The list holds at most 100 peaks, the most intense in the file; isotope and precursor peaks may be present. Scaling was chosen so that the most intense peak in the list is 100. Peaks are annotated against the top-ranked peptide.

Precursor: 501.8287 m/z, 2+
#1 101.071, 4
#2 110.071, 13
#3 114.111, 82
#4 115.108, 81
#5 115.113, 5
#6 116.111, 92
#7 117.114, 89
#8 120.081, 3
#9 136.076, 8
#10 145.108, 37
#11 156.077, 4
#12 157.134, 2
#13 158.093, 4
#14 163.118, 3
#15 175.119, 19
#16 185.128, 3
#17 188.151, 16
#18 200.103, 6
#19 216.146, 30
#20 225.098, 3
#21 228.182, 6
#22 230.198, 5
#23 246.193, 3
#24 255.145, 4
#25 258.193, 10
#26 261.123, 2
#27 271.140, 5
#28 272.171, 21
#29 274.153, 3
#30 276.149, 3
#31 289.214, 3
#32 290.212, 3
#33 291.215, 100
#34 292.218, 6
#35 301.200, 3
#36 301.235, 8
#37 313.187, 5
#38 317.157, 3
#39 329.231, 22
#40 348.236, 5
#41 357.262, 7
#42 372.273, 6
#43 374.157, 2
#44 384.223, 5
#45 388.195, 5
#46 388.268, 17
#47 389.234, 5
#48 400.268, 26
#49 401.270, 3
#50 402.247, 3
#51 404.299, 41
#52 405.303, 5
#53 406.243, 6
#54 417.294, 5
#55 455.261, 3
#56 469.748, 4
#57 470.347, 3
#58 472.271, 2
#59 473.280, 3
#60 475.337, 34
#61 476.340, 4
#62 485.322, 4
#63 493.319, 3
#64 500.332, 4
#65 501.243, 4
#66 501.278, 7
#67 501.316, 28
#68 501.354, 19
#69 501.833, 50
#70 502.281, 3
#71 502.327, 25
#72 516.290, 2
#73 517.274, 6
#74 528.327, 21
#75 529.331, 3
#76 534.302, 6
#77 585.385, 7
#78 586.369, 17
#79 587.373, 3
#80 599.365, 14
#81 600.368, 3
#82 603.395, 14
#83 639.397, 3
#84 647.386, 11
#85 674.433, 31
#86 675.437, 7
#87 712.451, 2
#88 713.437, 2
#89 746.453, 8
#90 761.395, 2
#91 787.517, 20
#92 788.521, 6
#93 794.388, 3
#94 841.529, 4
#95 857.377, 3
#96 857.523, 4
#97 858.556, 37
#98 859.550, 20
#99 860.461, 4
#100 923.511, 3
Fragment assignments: [(291.22, "y_1 +K[iTRAQ4plex]"), (404.30, "y_2 +L"), (475.34, "y_3 +A"), (603.40, "y_4 +Q"), (674.43, "y_5 +A"), (787.52, "y_6 +L"), (216.15, "b_1 +[iTRAQ4plex]-A"), (329.23, "b_2 +L"), (400.27, "b_3 +A"), (528.33, "b_4 +Q"), (599.37, "b_5 +A"), (712.45, "b_6 +L"), (585.39, "y_4-H2O"), (586.37, "y_4-NH3"), (188.15, "a_1"), (301.24, "a_2"), (372.27, "a_3"), (500.33, "a_4"), (493.32, "p-NH3^2"), (501.83, "p^2"), (157.13, "int. LA-CO"), (185.13, "int. LA"), (200.10, "int. AQ"), (271.14, "int. AQA"), (313.19, "int. LAQ"), (384.22, "int. LAQA"), (101.07, "imm(Q)"), (145.11, "cleaved tag"), (114.11, "reporter"), (115.11, "reporter"), (115.11, "reporter"), (116.11, "reporter"), (117.11, "reporter"), (292.22, "y_1 13C"), (401.27, "b_3 13C"), (405.30, "y_2 13C"), (476.34, "y_3 13C"), (529.33, "b_4 13C"), (587.37, "y_4-NH3 13C"), (600.37, "b_5 13C"), (675.44, "y_5 13C"), (788.52, "y_6 13C")]
Sequences that fit:
#1 [iTRAQ4plex]-ALAQALK[iTRAQ4plex], fairly high, 85%
#2 [iTRAQ4plex]-ALAQAIK[iTRAQ4plex], very low, 15%
These differ only by I and L, which have the same mass.
Modified residues: an iTRAQ 4-plex tag on the N-terminus and an iTRAQ 4-plex tag on K7
Formula: C40[13C]6H83N11[15N]2O11
Monoisotopic mass: 1001.6477 Da
Precursor error: -4.8 ppm
Explained intensity: 70%
Bond coverage: 6 of 6
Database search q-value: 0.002
Stretches of unproven order: none

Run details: The sample under study is from Mus musculus. The digest was prepared with trypsin. What were the spectra measured on? Q Exactive.